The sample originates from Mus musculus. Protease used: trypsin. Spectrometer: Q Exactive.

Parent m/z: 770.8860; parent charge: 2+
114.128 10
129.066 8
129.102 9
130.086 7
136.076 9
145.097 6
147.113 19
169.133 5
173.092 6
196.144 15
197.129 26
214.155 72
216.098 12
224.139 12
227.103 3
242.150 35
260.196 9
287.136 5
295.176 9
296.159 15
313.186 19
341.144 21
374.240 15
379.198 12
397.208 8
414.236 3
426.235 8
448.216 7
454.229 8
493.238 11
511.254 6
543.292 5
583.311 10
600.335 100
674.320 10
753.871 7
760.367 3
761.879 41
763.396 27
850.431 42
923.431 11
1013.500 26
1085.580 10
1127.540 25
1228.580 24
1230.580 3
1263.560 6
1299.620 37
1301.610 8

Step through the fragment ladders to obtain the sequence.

Taking the precursor at m/z 770.8860 with its charge of 2+, we get a neutral mass of 1539.757 Da.

y series from the C-terminal end, starting value H2O + H+ (19.018):
y1 147.113: +128.095 = K
y2 260.196: +113.083 = L/I
y3 374.240: +114.044 = N
y5 600.335: +226.095 = a mass that would fit E + P
y6 763.396: +163.061 = Y
y7 850.431: +87.035 = S
y8 1013.500: +163.069 = Y
y9 1127.540: +114.040 = N
y10 1228.580: +101.040 = T
y11 1299.620: +71.040 = A
Subtract the last y ion from the whole peptide (MH+): 241.14 = a mass that would fit L/I + Q

Beginning at a proton (1.007), read the b ions from the N-terminus:
b2 242.150: +241.143 = a mass that would fit L/I + Q
b3 313.186: +71.036 = A
b4 414.236: +101.050 = T

From these steps alone: [241.143]ATNYSY[226.095]NLK. Each L may be isoleucine.

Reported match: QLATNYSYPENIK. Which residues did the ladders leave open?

The gap of 241.143 is QL, calculated 241.143.
The gap of 226.095 is PE, calculated 226.095.
Calculated mass 1539.757 Da; observed 1539.757 Da.

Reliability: secure, 99%
Matched peaks:
147.113 y1
260.196 y2
374.240 y3
600.335 y5
763.396 y6
850.431 y7
1013.500 y8
1127.540 y9
1228.580 y10
1299.620 y11
242.150 b2
313.186 b3
414.236 b4
129.102 y1-18
130.086 y1-17
583.311 y5-17
224.139 b2-18
295.176 b3-18
296.159 b3-17
397.208 b4-17
511.254 b5-17
674.320 b6-17
760.367 b7-18
923.431 b8-18
1263.560 b11-18
214.155 a2
761.879 precursor-18^2
145.097 int. AT-28
173.092 int. AT
216.098 int. TN
227.103 int. PE
287.136 int. ATN
341.144 int. PEN
454.229 int. PENI
136.076 Y immonium